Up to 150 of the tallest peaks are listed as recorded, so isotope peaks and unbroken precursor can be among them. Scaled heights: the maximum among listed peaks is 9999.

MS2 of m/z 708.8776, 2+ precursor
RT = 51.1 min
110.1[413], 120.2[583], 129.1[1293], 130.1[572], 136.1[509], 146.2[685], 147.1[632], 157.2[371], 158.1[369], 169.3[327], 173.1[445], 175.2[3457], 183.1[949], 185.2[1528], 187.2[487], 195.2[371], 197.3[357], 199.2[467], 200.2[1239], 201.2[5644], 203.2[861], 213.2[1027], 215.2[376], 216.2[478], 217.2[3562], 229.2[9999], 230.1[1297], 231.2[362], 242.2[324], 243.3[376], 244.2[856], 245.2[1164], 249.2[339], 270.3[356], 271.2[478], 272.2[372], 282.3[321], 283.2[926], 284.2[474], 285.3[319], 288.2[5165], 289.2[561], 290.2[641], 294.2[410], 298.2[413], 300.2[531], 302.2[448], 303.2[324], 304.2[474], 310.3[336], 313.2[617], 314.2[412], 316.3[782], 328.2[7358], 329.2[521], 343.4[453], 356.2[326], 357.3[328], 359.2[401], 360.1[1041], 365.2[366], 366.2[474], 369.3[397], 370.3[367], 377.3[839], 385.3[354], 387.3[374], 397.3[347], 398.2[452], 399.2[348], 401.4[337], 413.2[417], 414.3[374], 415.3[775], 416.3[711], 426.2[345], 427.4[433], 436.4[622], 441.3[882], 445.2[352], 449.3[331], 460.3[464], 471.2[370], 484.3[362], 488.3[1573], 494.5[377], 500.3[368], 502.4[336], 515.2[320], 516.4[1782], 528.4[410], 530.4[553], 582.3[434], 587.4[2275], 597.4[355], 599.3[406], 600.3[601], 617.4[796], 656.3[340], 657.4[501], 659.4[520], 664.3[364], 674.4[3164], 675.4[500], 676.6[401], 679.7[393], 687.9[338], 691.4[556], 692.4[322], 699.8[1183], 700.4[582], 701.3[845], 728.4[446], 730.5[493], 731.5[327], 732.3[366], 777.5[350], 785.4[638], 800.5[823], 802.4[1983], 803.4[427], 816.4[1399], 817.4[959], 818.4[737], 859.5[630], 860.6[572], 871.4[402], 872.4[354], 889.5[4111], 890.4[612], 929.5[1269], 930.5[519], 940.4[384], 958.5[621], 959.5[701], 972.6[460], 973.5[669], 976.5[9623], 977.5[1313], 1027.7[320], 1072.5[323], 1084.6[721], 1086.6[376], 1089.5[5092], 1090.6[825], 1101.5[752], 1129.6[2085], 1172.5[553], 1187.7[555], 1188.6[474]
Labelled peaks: y1 +R (175.2), y2 +L (288.2), y3 +Q (416.3), y4 +N (530.4), y5 +G (587.4), y6 +S (674.4), y7 +Q (802.4), y8 +S (889.5), y9 +S (976.5), y10 +I (1089.5), b2 +DL (229.2), b3 +V (328.2), b4 +I (441.3), b5 +S (528.4), b11 (1129.6), y1-H2O (157.2), y2-NH3 (271.2), y6-NH3 (657.4), y7-NH3 (785.4), y9-H2O (958.5), y9-NH3 (959.5), b6-H2O (597.4), a2 (201.2), a3 (300.2), a5 (500.3), precursor-H2O++ (699.8), y6 13C (675.4), y7 13C (803.4), y8 13C (890.4), y9 13C (977.5), y10 13C (1090.6)
Top hit: DLVISSQSGNQLR
Match confidence: confident, 99%
Mods: none | Molecular formula: C58H101N19O22

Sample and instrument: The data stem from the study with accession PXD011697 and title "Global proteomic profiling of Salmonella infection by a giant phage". Biological source: Salmonella phage SPN3US. Sample conditions: material: cells; medium: M9CA medium with glucose. The protein sample was treated with trypsin for digestion. Measurements were performed with Orbitrap Fusion Lumos as the instrument. The fragment scans are low resolution (about ±0.5 m/z).